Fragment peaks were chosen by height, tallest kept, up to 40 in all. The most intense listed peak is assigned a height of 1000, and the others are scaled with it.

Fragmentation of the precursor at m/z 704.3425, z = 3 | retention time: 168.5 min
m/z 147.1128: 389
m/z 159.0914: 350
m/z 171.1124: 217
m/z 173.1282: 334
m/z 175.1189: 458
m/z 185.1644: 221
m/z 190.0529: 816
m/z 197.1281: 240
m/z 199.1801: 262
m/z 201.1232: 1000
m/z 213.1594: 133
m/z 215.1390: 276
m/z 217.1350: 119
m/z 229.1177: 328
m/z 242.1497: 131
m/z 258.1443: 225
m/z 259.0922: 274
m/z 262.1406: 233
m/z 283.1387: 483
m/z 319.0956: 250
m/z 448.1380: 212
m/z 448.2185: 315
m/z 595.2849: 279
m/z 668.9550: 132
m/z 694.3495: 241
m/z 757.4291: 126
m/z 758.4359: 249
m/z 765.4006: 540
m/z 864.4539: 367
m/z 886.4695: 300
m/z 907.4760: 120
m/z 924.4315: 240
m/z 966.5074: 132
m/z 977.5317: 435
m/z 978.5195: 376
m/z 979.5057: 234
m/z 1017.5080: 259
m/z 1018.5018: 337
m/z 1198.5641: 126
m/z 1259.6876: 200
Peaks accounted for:
ion	m/z
y1	147.1128
Imm-W	159.0914
b1	190.0529
internal GIS	258.1443
y2	262.1406
internal PGQ	283.1387
b2	319.0956
b3	448.1380
y3	448.2185
y4	595.2849
y5	694.3495
y6	765.4006
y7	864.4539
y8	977.5317
y11	1259.6876
Possible identities: {"(+42.01)-M(+15.99)EEFGISPGQLVAVFWDK": "99%"}
Calculated monoisotopic mass: 2110.0081 Da; Mass error: -1.2 ppm; Share of listed intensity explained: 45%; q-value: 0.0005; Source protein: Anamorsin (Ciapin1, Q8WTY4); Precursor neutral mass: 2110.006 Da; Order taken from the database: F4-S7, P8-Q10

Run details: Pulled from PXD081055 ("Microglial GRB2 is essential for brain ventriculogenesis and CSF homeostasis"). This sample is of Mus musculus origin. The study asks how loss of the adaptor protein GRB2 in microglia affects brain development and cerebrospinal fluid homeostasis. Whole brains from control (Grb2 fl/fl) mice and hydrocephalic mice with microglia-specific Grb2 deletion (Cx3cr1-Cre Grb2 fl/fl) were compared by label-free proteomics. Recorded for this sample: material: whole brain; genotype: wild type (Grb2 fl/fl control). The peptides result from digestion with trypsin. Setup: Q Exactive Plus, HCD.